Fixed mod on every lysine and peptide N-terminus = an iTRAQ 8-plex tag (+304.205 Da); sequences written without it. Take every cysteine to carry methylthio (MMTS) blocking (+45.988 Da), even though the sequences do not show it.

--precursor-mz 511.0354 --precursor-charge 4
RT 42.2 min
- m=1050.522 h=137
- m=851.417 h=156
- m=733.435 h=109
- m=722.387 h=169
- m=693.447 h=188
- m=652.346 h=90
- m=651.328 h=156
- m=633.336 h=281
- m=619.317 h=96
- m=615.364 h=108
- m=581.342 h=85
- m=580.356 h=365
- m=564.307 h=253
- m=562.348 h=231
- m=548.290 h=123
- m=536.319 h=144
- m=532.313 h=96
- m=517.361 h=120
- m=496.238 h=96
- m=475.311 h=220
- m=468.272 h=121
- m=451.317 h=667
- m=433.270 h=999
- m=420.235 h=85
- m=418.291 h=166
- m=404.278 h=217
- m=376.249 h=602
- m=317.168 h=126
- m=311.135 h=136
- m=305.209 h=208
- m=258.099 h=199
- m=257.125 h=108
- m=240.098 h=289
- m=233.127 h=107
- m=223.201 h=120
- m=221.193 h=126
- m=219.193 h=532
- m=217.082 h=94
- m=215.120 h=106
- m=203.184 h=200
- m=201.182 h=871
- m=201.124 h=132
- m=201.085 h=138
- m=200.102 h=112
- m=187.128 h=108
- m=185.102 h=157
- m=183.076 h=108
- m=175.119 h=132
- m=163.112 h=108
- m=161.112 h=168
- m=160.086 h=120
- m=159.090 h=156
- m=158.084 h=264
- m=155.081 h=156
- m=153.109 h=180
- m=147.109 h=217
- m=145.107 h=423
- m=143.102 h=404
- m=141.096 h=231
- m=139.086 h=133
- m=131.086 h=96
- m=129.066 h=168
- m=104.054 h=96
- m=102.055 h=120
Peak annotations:
y1 +K	451.32
y2 +E	580.36
y3 +L	693.45
b1 +A	376.25
b2 +G	433.27
b3 +M	564.31
b5 +SA	722.39
b6 +E	851.42
b8 +QA	1050.52
y2-H2O	562.35
b4-H2O	633.34
a3	536.32
internal AQG	257.13
immonium E	102.06
immonium M	104.05
intact tag	305.21
Peptide call: AGMSAEQAQGLLEK
Confidence: 99%
Mods: only the fixed ones
Elemental formula: C73[13C]14H149N23[15N]2O28S
Calculated monoisotopic mass: 2040.1135 Da
Error: -0.5 ppm
Matched intensity: 36%
Source protein: Glutathione S-transferase kappa 1 (GSTK1, Q9Y2Q3)
Observed mass: 2040.112 Da
Residues whose order the peaks leave open: S4-A5, Q7-A8, Q9-L11

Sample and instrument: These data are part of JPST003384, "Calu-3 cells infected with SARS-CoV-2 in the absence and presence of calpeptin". Species sampled: Homo sapiens. Sample details: strain: Calu-3; material: cells. Digestion enzyme: trypsin. Which instrument? TripleTOF 5600.